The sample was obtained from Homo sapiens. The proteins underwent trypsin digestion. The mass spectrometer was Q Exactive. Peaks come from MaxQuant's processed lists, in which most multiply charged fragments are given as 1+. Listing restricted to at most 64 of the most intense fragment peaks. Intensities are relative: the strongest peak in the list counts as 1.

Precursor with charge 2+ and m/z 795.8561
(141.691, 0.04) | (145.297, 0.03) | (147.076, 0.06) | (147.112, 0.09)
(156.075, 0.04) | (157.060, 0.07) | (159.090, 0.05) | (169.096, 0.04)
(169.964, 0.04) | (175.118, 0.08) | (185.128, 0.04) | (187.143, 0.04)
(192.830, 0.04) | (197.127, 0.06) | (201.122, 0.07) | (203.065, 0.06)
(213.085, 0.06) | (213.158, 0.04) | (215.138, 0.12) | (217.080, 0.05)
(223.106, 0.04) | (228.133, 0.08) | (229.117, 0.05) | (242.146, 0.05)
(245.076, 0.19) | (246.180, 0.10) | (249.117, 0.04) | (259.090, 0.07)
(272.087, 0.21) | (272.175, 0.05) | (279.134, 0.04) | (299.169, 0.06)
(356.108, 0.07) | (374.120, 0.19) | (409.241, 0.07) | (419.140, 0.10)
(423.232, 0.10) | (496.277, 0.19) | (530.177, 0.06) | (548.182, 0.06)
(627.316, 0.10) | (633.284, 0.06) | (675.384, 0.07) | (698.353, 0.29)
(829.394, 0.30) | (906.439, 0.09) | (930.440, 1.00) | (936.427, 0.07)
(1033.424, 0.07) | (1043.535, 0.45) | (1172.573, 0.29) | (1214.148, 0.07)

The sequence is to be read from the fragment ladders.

Precursor (2+) at m/z 795.8561: neutral mass 1589.698 Da.

y series, read from the C-terminus, beginning at water plus a proton (19.018):
y1 147.112: +128.094 = K
y2 246.180: +99.068 = V
y3 409.241: +163.061 = Y
y4 496.277: +87.036 = S
y5 627.316: +131.039 = M
y6 698.353: +71.037 = A
y7 829.394: +131.041 = M
y8 930.440: +101.046 = T
y9 1043.535: +113.095 = L/I
y10 1172.573: +129.038 = E
From: last y ion; to: whole peptide (MH+); difference: 418.13 = an open gap

The b-ion series, read from the N-terminus, with a start of 1.007 (one proton):
b? 419.140: +418.133 = an open gap
b? 548.182: +129.042 = E

These singly charged ions give only part of the sequence: {418.133}ELTMAMSYVK. I and L are not distinguished.

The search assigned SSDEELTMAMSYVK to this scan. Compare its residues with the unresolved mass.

418.133: SSDE, 418.134 by calculation
The peptide's calculated mass is 1589.695 Da.

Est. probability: 99%
Peak identities: 147.112 = y1, 246.180 = y2, 409.241 = y3, 496.277 = y4, 627.316 = y5, 698.353 = y6, 829.394 = y7, 930.440 = y8, 1043.535 = y9, 1172.573 = y10, 419.140 = b4, 548.182 = b5, 157.060 = b2-H2O, 272.087 = b3-H2O, 530.177 = b5-H2O, 147.076 = a2, 187.143 = internal LT-CO, 197.127 = internal LT-H2O, 203.065 = internal SD, 215.138 = internal LT, 217.080 = internal DE-CO, 245.076 = internal DE, 259.090 = internal EE, 356.108 = internal DEE-H2O, 374.120 = internal DEE